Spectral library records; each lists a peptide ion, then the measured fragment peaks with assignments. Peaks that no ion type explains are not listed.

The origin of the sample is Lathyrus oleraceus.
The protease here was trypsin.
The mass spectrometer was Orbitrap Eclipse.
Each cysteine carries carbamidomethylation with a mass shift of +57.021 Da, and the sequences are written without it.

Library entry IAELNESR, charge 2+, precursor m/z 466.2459
84.044	3	Imm-E-H2O
86.096	100	Imm-L/I
102.055	3	Imm-E
157.133	44	a2
158.092	2	y1-NH3
173.092	4	int(AE-CO)
175.119	8	y1
185.129	31	b2
201.087	7	int(AE)
215.139	4	int(EL-CO)
225.123	2	int(EL-H2O)
226.083	1	int(NE-H2O)
228.135	1	int(LN)
243.134	1	int(EL)
244.093	3	int(NE)
245.125	2	y2-NH3
262.151	22	y2
286.176	1	a3
314.172	11	b3
339.167	3	int(ELN-H2O)
357.177	2	int(ELN)
373.183	2	y3-H2O
391.194	7	y3
487.226	1	y4-H2O
488.211	5	y4-NH3
505.237	32	y4
601.293	2	y5-NH3
618.321	46	y5
729.352	10	y6-H2O
730.337	3	y6-NH3
747.362	90	y6
800.388	3	y7-H2O
801.373	3	y7-NH3
818.399	80	y7
Estimated confidence: very high

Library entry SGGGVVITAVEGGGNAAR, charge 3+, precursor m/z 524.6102
102.054	6	Imm-E
143.117	7	int(AV-CO)
145.060	5	b2
145.097	4	int(TA-CO)
171.113	4	int(AV)
171.148	15	int(VV-CO)
173.091	4	int(TA)
175.118	17	y1
199.143	5	int(VV)
201.122	10	int(VE-CO)
211.107	3	int(VE-H2O)
229.118	4	int(VE)
246.155	7	y2
259.102	5	b4
264.629	4	y6-NH3++
313.187	4	int(GGVV)
317.193	7	y3
330.177	12	a5
340.161	7	b5-H2O
358.172	21	b5
414.206	3	y4-NH3
431.234	5	y4
439.231	8	b6-H2O
457.240	17	b6
488.257	14	y5
545.278	25	y6
570.322	7	b7
585.273	5	y7-NH3
602.301	100	y7
653.362	12	b8-H2O
671.367	5	b8
713.331	12	y8-H2O
714.310	3	y8-NH3
724.397	14	b9-H2O
731.343	77	y8
742.410	12	b9
830.414	22	y9
841.477	4	b10
901.448	13	y10
1002.497	10	y11
Estimated confidence: very high

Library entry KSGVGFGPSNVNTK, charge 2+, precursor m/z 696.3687
120.081	3	Imm-F
129.102	65	y1-H2O
130.086	9	y1-NH3
147.112	17	y1
186.123	3	int(NV-CO)
198.123	6	b2-H2O
199.108	3	b2-NH3
214.118	4	int(NV)
216.097	4	int(NT)
216.134	15	b2
230.150	7	y2-H2O
244.128	3	int(SGV)
248.160	37	y2
256.129	4	b3-NH3
273.156	6	b3
299.133	3	int(PSN)
301.152	4	int(SNV)
344.189	3	y3-H2O
344.230	16	a4
345.177	13	y3-NH3
354.213	4	b4-H2O
356.157	3	int(GPSN)
362.204	38	y3
372.224	25	b4
398.205	3	int(PSNV)
401.250	3	a5
411.235	5	b5-H2O
429.245	9	b5
457.232	4	b10-H2O++
461.273	14	y4
466.235	4	b10++
512.245	3	int(PSNVN)
515.769	7	b11++
548.319	10	a6
558.299	7	b6-H2O
564.278	3	b12-NH3++
575.316	8	y5
576.315	28	b6
614.305	4	b13-H2O++
614.804	5	b13-NH3++
615.324	5	b7-H2O
623.315	11	b13++
632.322	3	y13++
633.336	16	b7
662.347	4	y6
687.363	60	prec-H2O++
687.855	45	prec-NH3++
730.387	3	b8
741.387	3	y7-H2O
742.375	3	y7-NH3
759.399	39	y7
798.407	8	y8-H2O
816.421	83	y8
913.450	4	b10-H2O
914.430	4	b10-NH3
931.464	28	b10
963.488	30	y9
1003.485	10	y10-NH3
1012.514	4	b11-H2O
1013.503	4	b11-NH3
1020.510	100	y10
1030.529	36	b11
1119.578	11	y11
1127.550	4	b12-NH3
1144.573	24	b12
1158.585	3	y12-H2O
1176.601	30	y12
1227.612	3	b13-H2O
1245.621	12	b13
1246.608	3	y13-NH3
1263.633	44	y13
Estimated confidence: very high

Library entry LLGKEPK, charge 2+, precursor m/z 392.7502
84.044	2	Imm-E-H2O
84.080	15	Imm-K-NH3
86.096	100	Imm-L/I
129.102	27	y1-H2O
130.086	6	y1-NH3
147.113	12	y1
186.124	13	int(GK)
199.180	55	a2
209.092	1	int(EP-H2O)
226.155	18	y2-H2O
227.103	1	int(EP)
227.139	1	y2-NH3
227.175	6	b2
244.166	78	y2
279.666	2	y5++
297.156	8	int(GKE-H2O)
299.208	4	int(LGK)
315.166	13	int(GKE)
336.208	12	y6++
355.197	24	y3-H2O
373.208	6	y3
412.220	2	int(GKEP)
412.290	1	b4
428.250	24	int(LGKE)
523.324	3	b5-H2O
540.314	3	y5-H2O
541.333	7	b5
558.324	65	y5
653.399	1	y6-H2O
671.407	29	y6
Estimated confidence: very high

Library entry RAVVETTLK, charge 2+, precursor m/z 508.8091
84.044	3	Imm-E-H2O
84.080	32	Imm-K-NH3
86.096	50	Imm-L/I
129.102	57	y1-H2O
130.086	48	y1-NH3
147.113	78	y1
211.119	2	b2-NH3
242.187	8	y2-H2O
260.197	34	y2
278.166	2	b5++
319.685	9	b6-H2O++
327.214	5	b3
361.247	8	y3
370.209	23	b7-H2O++
398.290	3	a4
426.283	14	b4
426.752	2	b8-H2O++
444.286	2	y4-H2O
462.293	17	y4
499.804	23	prec-H2O++
500.296	18	prec-NH3++
527.332	6	a5
538.297	3	b5-NH3
555.326	40	b5
591.335	3	y5
628.377	8	a6
638.363	22	b6-H2O
656.374	25	b6
690.401	3	y6
729.427	26	a7
739.411	44	b7-H2O
757.421	100	b7
842.510	52	a8
852.496	3	b8-H2O
860.508	5	y8
870.505	59	b8
Estimated confidence: very high